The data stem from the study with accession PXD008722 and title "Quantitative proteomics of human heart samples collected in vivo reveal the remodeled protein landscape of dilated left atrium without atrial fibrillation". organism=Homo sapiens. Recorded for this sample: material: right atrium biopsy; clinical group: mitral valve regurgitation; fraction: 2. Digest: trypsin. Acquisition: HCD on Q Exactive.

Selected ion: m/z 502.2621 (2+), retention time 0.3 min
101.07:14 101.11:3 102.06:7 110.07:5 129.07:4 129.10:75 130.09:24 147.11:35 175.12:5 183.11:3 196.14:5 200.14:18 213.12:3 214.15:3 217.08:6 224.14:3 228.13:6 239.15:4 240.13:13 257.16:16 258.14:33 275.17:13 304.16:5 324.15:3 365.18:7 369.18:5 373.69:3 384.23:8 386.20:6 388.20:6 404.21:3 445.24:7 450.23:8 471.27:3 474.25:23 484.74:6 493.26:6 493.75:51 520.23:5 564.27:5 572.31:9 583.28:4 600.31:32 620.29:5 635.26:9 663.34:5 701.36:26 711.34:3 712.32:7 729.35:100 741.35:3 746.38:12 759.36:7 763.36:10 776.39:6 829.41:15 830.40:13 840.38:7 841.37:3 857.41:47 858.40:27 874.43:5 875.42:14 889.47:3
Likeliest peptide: NLRSEEQK (prob. 0.99)
Theoretical neutral mass: 1002.5094 Da
Error: +0.2 ppm
Intensity explained: 74%
Cleavages seen: 7 of 7
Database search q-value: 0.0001
From protein: Protein LYRIC (MTDH, Q86UE4)
Position in protein: 108-115
Precursor neutral mass: 1002.510 Da
Interpreted peaks:
| m/z | ion |
|---|---|
| 147.11 | y1 |
| 275.17 | y2 |
| 404.21 | y3 |
| 620.29 | y5 |
| 776.39 | y6 |
| 889.47 | y7 |
| 445.24 | y7++ |
| 228.13 | b2 |
| 384.23 | b3 |
| 471.27 | b4 |
| 600.31 | b5 |
| 729.35 | b6 |
| 365.18 | b6++ |
| 857.41 | b7 |
| 129.10 | y1-H2O |
| 130.09 | y1-NH3 |
| 257.16 | y2-H2O |
| 258.14 | y2-NH3 |
| 386.20 | y3-H2O |
| 759.36 | y6-NH3 |
| 583.28 | b5-NH3 |
| 711.34 | b6-H2O |
| 712.32 | b6-NH3 |
| 840.38 | b7-NH3 |
| 200.14 | a2 |
| 572.31 | a5 |
| 701.36 | a6 |
| 829.41 | a7 |
| 493.26 | parent-H2O++ |
| 493.75 | parent-NH3++ |
| 217.08 | int SE |
| 101.07 | imm. Q |
| 101.11 | imm. K |
| 102.06 | imm. E |